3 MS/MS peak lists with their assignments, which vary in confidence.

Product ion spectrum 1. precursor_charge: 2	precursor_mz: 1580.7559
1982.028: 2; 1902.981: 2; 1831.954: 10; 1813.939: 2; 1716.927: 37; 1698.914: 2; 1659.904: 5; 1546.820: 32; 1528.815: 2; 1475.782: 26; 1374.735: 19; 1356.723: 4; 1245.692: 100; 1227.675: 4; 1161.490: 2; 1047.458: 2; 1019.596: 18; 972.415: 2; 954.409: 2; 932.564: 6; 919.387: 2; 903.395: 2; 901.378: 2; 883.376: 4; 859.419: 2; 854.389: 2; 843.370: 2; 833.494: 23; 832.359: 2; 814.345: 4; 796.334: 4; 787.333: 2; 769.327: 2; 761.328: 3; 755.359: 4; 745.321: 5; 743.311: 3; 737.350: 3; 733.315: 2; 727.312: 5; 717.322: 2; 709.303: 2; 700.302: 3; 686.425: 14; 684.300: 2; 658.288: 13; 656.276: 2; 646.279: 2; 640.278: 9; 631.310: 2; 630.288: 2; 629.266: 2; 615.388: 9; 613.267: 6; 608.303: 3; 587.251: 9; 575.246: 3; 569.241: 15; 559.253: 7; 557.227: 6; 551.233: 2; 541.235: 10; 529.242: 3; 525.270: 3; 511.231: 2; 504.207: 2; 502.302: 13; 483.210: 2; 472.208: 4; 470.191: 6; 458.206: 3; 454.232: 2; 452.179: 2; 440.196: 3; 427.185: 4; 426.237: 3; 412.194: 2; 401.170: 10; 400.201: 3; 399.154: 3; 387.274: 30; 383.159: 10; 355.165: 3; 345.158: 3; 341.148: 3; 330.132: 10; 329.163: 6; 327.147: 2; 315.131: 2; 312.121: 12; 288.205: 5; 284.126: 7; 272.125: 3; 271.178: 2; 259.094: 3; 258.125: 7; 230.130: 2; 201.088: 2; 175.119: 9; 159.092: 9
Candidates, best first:
1) EEAAWASSSAGNPADGLATEPESVFALDVLR, almost certain, 99%
Monoisotopic mass: 3159.4997 Da | Precursor error: -0.8 ppm | Bonds covered: 26 of 30
What each peak is:
imm. W: 159.09
y1: 175.12
internal-EA: 201.09
internal-AW-28: 230.13
internal-AW: 258.13
b2: 259.09
y2-17: 271.18
internal-EAA: 272.13
internal-PAD: 284.13
y2: 288.21
b3-18: 312.12
internal-WAS-18: 327.15
internal-AAW: 329.16
b3: 330.13
internal-PADG: 341.15
internal-WAS: 345.16
b4-18: 383.16
y3: 387.27
internal-AAWA: 400.20
b4: 401.17
internal-PADGL: 454.23
internal-EAAW: 458.21
y4: 502.30
internal-PADGLA: 525.27
a5: 559.25
b5-18: 569.24
b5: 587.25
y5: 615.39
a6: 630.29
internal-PESVFA: 631.31
b6-18: 640.28
b6: 658.29
y6: 686.43
a7: 717.32
b7-18: 727.31
b7: 745.32
b8-18: 814.35
b8: 832.36
y7: 833.49
b9-18: 901.38
b9: 919.39
y8: 932.56
b10-18: 972.42
y9: 1019.60
b12: 1161.49
y11-18: 1227.68
y11: 1245.69
y12-18: 1356.72
y12: 1374.74
y13: 1475.78
y14-18: 1528.82
y14: 1546.82
y15: 1659.90
y16-18: 1698.91
y16: 1716.93
y17-18: 1813.94
y17: 1831.95
y18: 1902.98
y19-18: 1982.03

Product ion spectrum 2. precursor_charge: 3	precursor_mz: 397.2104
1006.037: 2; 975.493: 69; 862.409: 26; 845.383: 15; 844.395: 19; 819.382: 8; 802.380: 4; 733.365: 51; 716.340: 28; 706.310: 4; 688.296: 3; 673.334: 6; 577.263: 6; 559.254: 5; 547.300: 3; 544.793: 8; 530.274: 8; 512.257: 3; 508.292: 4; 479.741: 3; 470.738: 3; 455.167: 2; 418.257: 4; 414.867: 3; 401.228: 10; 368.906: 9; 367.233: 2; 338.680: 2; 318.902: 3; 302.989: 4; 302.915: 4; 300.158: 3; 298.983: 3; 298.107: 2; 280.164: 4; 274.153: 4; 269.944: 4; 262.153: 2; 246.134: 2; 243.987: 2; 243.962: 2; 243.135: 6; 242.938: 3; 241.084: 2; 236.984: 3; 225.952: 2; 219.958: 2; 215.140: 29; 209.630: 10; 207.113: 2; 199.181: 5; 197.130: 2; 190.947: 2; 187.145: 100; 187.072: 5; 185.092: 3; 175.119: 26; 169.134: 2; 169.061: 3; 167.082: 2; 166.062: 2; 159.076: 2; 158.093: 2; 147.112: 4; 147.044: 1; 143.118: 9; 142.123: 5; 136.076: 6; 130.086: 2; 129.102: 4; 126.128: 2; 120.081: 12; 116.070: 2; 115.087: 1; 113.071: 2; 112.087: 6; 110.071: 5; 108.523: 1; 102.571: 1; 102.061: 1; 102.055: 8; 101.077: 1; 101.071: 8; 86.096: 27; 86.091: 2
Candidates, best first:
1) TLIHCYGGLGR, highly likely, 85%
What each peak is:
imm. L/I: 86.10
imm. H: 110.07
imm. R-17: 112.09
imm. Y: 136.08
y1-17: 158.09
y1: 175.12
a2: 187.15
b2-18: 197.13
b2: 215.14
b9-18^2: 470.74
b9^2: 479.74
y10^2: 544.79
b8: 845.38
y8: 862.41
y9: 975.49

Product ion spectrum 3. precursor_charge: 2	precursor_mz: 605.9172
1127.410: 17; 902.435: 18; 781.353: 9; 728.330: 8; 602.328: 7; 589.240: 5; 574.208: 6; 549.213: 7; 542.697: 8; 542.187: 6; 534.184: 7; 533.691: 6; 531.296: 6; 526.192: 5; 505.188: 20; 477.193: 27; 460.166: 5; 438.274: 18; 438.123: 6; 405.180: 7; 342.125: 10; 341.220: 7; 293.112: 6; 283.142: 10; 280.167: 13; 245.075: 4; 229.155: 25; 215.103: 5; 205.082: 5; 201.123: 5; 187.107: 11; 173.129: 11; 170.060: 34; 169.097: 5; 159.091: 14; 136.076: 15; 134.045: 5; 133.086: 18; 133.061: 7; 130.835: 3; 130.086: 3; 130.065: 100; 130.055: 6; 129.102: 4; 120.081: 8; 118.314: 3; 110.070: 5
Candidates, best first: unknown

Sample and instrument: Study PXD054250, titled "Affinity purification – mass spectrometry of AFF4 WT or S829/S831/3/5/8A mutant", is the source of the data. In terms of species, the sample is from Homo sapiens. The digestion used trypsin. Note that the instrument was Orbitrap Fusion Lumos. Charge deconvolution was applied to those fragments whose charge was readable.